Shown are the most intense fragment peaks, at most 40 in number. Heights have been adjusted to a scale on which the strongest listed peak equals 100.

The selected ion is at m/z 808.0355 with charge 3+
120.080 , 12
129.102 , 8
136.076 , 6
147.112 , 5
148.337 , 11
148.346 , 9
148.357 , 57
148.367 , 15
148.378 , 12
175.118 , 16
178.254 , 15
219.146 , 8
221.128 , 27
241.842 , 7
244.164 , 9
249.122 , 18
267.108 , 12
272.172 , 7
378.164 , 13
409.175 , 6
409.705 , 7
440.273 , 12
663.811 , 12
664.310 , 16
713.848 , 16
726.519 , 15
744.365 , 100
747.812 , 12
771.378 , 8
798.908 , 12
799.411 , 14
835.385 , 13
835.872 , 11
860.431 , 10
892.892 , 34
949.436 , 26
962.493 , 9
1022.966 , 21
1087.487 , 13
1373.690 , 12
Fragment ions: [(175.118, "y1 +R"), (440.273, "y3 +HK"), (663.811, "y11++"), (835.385, "y14++ +EDV"), (892.892, "y15++ +D"), (949.436, "y16++ +L"), (1022.966, "y17++ +F"), (1087.487, "y18++ +E"), (249.122, "b2 +TF"), (378.164, "b3 +E"), (221.128, "a2"), (120.080, "immonium F"), (664.310, "y11++ isotope")]
Putative IDs:
#1 TFEFLDEDVPDDSSNRDHKR: fairly high, 90%
Explained intensity: 36%
Backbone bonds with an ion: 8 of 19
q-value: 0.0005
Order not fixed by the main ion series: T1-F2, E7-V9, P10-D17, H18-K19

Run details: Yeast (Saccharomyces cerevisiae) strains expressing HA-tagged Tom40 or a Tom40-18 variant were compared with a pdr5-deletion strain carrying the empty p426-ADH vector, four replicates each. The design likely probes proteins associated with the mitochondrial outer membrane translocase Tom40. Sample details: organism: Saccharomyces cerevisiae. Protease used: trypsin. Fragmentation was carried out by HCD.